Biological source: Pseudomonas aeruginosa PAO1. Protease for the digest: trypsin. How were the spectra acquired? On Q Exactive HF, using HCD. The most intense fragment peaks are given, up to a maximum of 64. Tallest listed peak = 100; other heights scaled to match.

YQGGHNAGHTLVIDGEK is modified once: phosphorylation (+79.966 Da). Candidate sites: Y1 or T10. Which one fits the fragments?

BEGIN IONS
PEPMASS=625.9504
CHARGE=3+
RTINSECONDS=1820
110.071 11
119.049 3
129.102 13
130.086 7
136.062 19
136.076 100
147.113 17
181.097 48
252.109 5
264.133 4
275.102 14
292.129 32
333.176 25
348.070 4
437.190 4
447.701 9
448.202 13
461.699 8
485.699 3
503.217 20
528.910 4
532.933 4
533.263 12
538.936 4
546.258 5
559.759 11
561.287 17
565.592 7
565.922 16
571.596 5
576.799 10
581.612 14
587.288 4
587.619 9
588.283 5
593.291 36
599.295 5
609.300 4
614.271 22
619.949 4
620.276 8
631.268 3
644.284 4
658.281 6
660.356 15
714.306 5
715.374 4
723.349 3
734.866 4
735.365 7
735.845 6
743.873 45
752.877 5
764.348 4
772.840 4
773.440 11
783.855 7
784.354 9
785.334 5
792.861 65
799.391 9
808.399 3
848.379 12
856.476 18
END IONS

The modification resides on T10; written in full, YQGGHNAGHT[+79.9663]LVIDGEK. Agreement with b2 at 292.129, b9++ at 461.699 and y15++ at 792.861 is found for T10 but not for Y1.

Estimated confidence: firm, 99%
Peak assignments:
* 147.113 = y1
* 333.176 = y3
* 448.202 = y4
* 561.287 = y5
* 660.356 = y6
* 773.440 = y7
* 546.258 = y9++
* 735.845 = y13++
* 764.348 = y14++
* 792.861 = y15++
* 528.910 = y15+++
* 571.596 = y16+++
* 292.129 = b2
* 785.334 = b8
* 461.699 = b9++
* 658.281 = b12++
* 129.102 = y1-H2O
* 130.086 = y1-NH3
* 856.476 = y8-H3PO4
* 743.873 = y15-H3PO4++
* 783.855 = y15-H2O++
* 784.354 = y15-NH3++
* 848.379 = y16-NH3++
* 275.102 = b2-NH3
* 503.217 = b10-H3PO4++
* 559.759 = b11-H3PO4++
* 609.300 = b12-H3PO4++
* 723.349 = b14-H3PO4++
* 264.133 = a2
* 593.291 = p-H3PO4+++
* 619.949 = p-H2O+++
* 620.276 = p-NH3+++
* 252.109 = int. HN
* 110.071 = imm. H
* 136.076 = imm. Y